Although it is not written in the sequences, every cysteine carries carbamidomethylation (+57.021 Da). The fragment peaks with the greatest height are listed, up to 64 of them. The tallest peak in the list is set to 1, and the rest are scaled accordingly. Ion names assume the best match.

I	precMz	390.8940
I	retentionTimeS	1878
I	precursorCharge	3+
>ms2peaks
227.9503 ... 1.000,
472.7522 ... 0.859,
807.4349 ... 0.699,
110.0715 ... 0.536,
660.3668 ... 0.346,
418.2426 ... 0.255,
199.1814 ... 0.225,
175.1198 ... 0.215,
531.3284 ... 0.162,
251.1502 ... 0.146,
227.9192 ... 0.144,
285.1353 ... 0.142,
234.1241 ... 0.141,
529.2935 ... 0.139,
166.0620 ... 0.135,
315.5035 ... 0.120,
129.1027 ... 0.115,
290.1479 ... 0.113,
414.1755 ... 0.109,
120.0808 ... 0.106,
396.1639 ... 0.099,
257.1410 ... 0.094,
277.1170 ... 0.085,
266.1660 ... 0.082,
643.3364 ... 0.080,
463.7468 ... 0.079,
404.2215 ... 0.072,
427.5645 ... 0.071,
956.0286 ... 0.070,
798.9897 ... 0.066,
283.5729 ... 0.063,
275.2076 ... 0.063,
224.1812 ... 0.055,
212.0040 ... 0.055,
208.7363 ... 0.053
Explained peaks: {"y1": 175.12, "y2": 290.15, "y3": 418.24, "y4": 531.33, "y4++": 266.17, "y5": 660.37, "y6": 807.43, "y6++": 404.22, "y7++": 472.75, "y7+++": 315.50, "y8++": 529.29, "y5-NH3": 643.34, "y7-H2O++": 463.75, "a2": 199.18, "int IH": 251.15, "int HF-CO": 257.14, "int FE": 277.12, "int HF": 285.14, "int HFE-H2O": 396.16, "int HFE": 414.18, "imm. H": 110.07, "imm. F": 120.08}
Peptide call: IIHFEIKDR
Estimated probability: 0.99
Modified residues: none
Molecular formula: C54H87N15O14
Calculated monoisotopic mass: 1169.6557 Da
Precursor error: +3.8 ppm
Share of listed intensity explained: 70%
Observed mass: 1169.660 Da
Stretches of unproven order: none

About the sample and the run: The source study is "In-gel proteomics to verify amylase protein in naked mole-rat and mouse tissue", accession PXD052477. Species listed for the study: Mus musculus and Heterocephalus glaber. Experimental condition: extract: in-gel tryptic digest. The digesting enzyme was trypsin. The fragmentation method was HCD, and the measurements were made on Orbitrap Exploris 480.